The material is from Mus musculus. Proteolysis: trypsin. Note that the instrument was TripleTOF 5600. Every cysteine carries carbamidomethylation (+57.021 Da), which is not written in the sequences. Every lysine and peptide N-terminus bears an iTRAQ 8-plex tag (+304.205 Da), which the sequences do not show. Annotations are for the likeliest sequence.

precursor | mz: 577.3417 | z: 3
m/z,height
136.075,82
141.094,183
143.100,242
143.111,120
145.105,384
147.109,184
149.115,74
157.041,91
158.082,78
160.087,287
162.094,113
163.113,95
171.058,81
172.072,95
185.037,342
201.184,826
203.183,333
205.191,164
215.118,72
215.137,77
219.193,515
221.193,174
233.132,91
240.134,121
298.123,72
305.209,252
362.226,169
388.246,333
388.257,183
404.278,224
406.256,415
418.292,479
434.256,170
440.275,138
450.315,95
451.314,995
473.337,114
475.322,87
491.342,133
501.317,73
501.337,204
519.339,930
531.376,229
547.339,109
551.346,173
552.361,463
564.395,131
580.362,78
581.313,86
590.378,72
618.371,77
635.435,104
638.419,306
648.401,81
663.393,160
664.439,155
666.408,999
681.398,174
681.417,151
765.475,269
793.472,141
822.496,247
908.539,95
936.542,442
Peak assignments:
- 172.07: int(GN)
- 305.21: tag ion
- 406.26: b1
- 451.31: y1
- 491.34: a2
- 519.34: b2
- 552.36: y2
- 638.42: a3
- 648.40: b3-18
- 663.39: y3-18
- 666.41: b3
- 681.40: y3
- 765.48: b4
- 822.50: b5
- 908.54: y5
- 936.54: b6
Likeliest peptide: TLFVGNLETK
Estimated probability: 0.99
Modified residues: only the fixed ones
Precursor error: -11.7 ppm
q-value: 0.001
Order taken from the database: none